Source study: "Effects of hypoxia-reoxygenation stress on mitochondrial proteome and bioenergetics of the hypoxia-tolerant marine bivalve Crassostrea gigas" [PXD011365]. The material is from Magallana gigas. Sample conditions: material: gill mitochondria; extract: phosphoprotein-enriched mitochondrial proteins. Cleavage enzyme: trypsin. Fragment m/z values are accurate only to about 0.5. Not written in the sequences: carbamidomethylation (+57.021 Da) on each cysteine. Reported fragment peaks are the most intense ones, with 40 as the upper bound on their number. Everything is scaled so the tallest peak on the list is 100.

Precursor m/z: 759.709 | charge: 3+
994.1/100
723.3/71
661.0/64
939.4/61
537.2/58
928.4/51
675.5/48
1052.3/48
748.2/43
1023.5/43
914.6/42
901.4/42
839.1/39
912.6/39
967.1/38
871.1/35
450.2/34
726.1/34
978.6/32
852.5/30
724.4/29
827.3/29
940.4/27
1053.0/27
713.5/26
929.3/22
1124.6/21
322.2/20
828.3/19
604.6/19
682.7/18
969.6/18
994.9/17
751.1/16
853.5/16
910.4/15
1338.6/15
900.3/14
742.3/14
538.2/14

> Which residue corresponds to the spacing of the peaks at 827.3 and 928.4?
Measured gap 101.1 versus residue mass 101.0: a match to threonine (T).

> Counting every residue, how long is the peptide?
20 amino acid residues.

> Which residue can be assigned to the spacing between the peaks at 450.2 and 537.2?
Here the gap is 87.0, a match for serine (S) with its residue mass of 87.0.

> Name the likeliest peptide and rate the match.
EGQGLDQVTPVTISEWSQFR - confident

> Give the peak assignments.
322.2 -> y2, 450.2 -> y3, 537.2 -> y4, 538.2 -> y4 13C, 661.0 -> b13-H2O^2+, 675.5 -> y11^2+, 713.5 -> b14^2+, 723.3 -> y5, 724.4 -> y5 13C, 726.1 -> y12^2+, 827.3 -> b8, 828.3 -> b8 13C, 852.5 -> y6, 853.5 -> y6 13C, 871.1 -> b16^2+, 900.3 -> a9, 910.4 -> b9-H2O, 914.6 -> b17^2+, 928.4 -> b9, 929.3 -> b9 13C, 939.4 -> y7, 940.4 -> y7 13C, 969.6 -> b18-H2O^2+, 978.6 -> b18^2+, 1052.3 -> b19^2+, 1124.6 -> b11, 1338.6 -> b13

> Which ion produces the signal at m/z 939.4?
That's y7 at m/z 939.4, in other words the last 7 residues (SEWSQFR), charge 1+.